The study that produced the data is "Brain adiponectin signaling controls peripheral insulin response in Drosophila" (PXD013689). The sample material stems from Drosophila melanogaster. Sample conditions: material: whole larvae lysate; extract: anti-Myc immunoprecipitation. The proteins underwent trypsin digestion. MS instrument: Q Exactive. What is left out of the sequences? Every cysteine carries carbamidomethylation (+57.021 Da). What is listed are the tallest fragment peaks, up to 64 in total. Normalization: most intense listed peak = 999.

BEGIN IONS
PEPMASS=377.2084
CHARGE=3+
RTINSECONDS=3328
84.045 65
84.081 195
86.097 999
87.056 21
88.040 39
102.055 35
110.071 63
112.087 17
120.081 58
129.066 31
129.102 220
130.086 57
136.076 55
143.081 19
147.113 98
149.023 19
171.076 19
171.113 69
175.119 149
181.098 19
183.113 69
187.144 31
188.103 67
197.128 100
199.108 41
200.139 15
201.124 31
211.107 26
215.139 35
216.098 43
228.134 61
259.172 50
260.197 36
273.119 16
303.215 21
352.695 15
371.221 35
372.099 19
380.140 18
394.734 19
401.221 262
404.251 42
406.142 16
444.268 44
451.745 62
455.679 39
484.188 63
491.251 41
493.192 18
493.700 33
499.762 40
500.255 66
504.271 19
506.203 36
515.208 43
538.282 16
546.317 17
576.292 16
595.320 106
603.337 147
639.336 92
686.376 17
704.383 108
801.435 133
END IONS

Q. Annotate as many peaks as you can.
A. y1 (147.113), y2 (303.215), y4 (546.317), y5 (603.337), y6 (704.383), y6^2 (352.695), y7 (801.435), y7^2 (401.221), y8^2 (451.745), b2 (228.134), y1-H2O (129.102), y1-NH3 (130.086), y6-H2O (686.376), y9-H2O^2 (499.762), y9-NH3^2 (500.255), b2-NH3 (211.107), a2 (200.139), TP-CO internal (171.113), TP-H2O internal (181.098), NT-CO internal (188.103), TP internal (199.108), NT internal (216.098), imm. K-NH3 (84.081), imm. L/I (86.097), imm. N (87.056), imm. R-NH3 (112.087)

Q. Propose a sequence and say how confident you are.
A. LNTPTGGWRK (0.99)

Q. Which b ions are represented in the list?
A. b2.

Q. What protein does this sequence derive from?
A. Large ribosomal subunit protein uL30 (RpL7, P32100), residues 217 to 226.

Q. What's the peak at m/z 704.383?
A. The annotation at m/z 704.383 is y6, which stands for the last 6 residues (TGGWRK), charge 1+.